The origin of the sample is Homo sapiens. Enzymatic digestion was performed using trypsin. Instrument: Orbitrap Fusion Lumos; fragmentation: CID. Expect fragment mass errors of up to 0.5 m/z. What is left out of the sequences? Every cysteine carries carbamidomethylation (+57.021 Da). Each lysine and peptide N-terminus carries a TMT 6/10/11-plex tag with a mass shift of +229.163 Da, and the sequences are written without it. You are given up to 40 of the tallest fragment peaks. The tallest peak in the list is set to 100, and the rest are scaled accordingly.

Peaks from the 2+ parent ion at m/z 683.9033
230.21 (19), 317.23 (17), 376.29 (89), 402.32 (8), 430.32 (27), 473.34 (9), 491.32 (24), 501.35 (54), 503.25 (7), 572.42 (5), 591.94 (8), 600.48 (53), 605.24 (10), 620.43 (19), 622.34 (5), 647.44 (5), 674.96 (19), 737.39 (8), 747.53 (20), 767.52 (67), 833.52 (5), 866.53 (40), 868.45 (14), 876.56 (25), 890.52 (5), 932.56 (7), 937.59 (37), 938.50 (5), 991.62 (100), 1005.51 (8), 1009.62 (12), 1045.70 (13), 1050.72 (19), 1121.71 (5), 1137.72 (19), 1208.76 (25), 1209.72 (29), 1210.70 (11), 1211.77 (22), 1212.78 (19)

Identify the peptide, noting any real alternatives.
1. SLAVFEDK | secure

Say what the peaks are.
317.23: b1
376.29: y1
402.32: a2
430.32: b2
473.34: a3 or y2-H2O
491.32: y2
501.35: b3
572.42: a4
600.48: b4
620.43: y3
674.96: precursor-H2O++
747.53: b5
767.52: y4
866.53: y5
876.56: b6
937.59: y6
938.50: y6 13C
991.62: b7
1050.72: y7

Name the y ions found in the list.
y1, y2, y3, y4, y5, y6 and y7.

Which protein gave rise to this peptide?
Low-density lipoprotein receptor (LDLR, P01130), residues 610 to 617.

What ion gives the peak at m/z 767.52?
The signal at m/z 767.52 is annotated y4: the last 4 residues (FEDK), charge 1+.

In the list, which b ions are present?
b1, b2, b3, b4, b5, b6 and b7.